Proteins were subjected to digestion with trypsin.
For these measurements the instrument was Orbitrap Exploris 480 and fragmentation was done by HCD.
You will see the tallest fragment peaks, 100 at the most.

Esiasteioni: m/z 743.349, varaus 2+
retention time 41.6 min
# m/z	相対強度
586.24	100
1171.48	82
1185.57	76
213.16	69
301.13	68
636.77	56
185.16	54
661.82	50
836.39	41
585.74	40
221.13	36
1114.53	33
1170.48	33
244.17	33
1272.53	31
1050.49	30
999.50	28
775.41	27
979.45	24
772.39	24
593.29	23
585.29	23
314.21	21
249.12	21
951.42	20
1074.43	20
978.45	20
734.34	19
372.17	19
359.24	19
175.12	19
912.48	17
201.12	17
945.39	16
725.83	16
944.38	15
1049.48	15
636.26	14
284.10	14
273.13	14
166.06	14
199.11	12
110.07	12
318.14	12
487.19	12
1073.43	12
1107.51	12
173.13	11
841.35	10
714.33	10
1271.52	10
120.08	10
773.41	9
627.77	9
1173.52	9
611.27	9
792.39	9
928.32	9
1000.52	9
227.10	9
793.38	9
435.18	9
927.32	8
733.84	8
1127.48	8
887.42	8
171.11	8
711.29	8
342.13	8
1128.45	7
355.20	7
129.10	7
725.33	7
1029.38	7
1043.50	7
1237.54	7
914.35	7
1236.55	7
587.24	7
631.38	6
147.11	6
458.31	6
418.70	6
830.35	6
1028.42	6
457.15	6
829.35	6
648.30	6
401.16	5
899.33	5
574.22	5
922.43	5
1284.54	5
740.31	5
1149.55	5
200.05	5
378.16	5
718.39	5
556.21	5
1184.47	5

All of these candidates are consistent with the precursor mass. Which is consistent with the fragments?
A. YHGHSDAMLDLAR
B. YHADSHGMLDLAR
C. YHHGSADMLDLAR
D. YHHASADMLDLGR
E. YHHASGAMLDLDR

The answer is YHADSHGMLDLAR, option B.

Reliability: 99%
Interpreted peaks:
y1 +R	175.12
y3 +LA	359.24
y6 +MLD	718.39
y7 +G	775.41
y8 +H	912.48
y9 +S	999.50
y10 +D	1114.53
y11 +A	1185.57
y11(2+)	593.29
y12(2+) +H	661.82
b2 +YH	301.13
b3 +A	372.17
b4 +D	487.19
b5 +S	574.22
b6 +H	711.29
b8 +GM	899.33
b5-H2O	556.21
a2	273.13
p-H2O(2+)	734.34
immonium H	110.07
Likely interfering peptide: LVTPEDDEPDEPK (2+, m/z 742.35): y1 147.11, b2 213.16, y2 244.17, b3 314.21, y5 585.29, y6 714.33, y8 944.38, y9 1073.43, y10 1170.48, y11 1271.52